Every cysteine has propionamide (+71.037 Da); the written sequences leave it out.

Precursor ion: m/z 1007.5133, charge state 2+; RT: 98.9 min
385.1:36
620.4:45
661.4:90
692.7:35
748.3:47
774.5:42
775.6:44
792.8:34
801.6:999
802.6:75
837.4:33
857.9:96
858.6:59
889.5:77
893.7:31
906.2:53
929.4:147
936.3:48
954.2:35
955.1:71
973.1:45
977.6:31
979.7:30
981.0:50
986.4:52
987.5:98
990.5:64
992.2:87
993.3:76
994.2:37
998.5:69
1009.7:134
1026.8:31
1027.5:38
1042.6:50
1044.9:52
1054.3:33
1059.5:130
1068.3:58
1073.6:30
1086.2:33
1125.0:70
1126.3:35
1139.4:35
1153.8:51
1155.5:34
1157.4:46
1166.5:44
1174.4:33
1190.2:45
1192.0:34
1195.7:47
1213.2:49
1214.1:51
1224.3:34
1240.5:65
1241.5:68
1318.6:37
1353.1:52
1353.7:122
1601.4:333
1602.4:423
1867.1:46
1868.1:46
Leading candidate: IDAIPADQMGLDIGVETQK [99%]
Molecular formula: C86H144N22O31S
Theoretical neutral mass: 2013.0089 Da
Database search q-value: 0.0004
Observed mass: 2013.012 Da
Residues whose order the peaks leave open: I1-A3, P5-D7, Q8-M9, G10-L11, G14-K19
Fragment ions: 661.4 (y6); 774.5 (y7); 889.5 (y8); 1059.5 (y10); 1318.6 (y12); 1601.4 (y15); 801.6 (y15++); 857.9 (y16++); 1240.5 (b12); 1353.7 (b13); 1042.6 (y10-NH3); 385.1 (a4); 998.5 (precursor-H2O++)

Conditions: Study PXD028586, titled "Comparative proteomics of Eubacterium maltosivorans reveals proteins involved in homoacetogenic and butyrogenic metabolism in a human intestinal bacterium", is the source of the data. Biological source: Eubacterium maltosivorans. Conditions of this sample: material: cells; time: late exponential phase. Protein cleavage by trypsin. MS instrument: LTQ Orbitrap | fragmentation: CID. Expect fragment mass errors of up to 0.5 m/z.